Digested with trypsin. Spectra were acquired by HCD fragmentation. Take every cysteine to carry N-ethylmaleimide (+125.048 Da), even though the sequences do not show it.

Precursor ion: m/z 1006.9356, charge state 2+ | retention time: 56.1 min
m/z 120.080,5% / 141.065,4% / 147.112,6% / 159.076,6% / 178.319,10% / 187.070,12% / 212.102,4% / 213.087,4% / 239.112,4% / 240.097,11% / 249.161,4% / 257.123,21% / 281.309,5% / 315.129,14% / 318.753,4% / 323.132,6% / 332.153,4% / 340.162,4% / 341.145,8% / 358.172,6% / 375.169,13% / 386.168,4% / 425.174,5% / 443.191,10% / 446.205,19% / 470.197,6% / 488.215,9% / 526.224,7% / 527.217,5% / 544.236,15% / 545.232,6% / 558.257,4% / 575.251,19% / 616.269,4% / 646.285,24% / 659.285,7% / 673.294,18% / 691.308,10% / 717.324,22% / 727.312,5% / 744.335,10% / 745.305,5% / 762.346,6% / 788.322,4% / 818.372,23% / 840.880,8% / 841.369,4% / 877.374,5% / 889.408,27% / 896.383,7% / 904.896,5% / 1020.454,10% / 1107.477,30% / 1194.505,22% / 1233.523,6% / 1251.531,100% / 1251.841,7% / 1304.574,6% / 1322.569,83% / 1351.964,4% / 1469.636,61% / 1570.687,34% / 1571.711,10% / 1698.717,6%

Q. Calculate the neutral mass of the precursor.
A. Applying (m/z − 1.00728) × 2 yields 2011.857 Da.

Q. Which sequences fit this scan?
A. GEQQTFAGSSMATAAEACK (0.99)

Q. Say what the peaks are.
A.
147.112  y1
375.169  y2
446.205  y3
575.251  y4
646.285  y5
717.324  y6
818.372  y7
889.408  y8
1020.454  y9
1107.477  y10
1194.505  y11
1251.531  y12
1322.569  y13
1469.636  y14
1570.687  y15
187.070  b2
315.129  b3
443.191  b4
544.236  b5
691.308  b6
762.346  b7
545.232  y10-H2O++
1233.523  y12-H2O
1304.574  y13-H2O
840.880  y16-H2O++
841.369  y16-NH3++
904.896  y17-H2O++
425.174  b4-H2O
526.224  b5-H2O
527.217  b5-NH3
673.294  b6-H2O
744.335  b7-H2O
745.305  b7-NH3
159.076  a2
257.123  int QQ
340.162  int QQT-H2O
358.172  int QQT
386.168  int EQQ
120.080  immonium F

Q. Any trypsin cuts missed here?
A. Missed cleavages: none.

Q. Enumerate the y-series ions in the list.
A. y1, y2, y3, y4, y5, y6, y7, y8, y9, y10, y11, y12, y13, y14 and y15.

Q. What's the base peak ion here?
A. m/z 1251.531 is labelled y12, which refers to the last 12 residues (GSSMATAAEACK), charge 1+.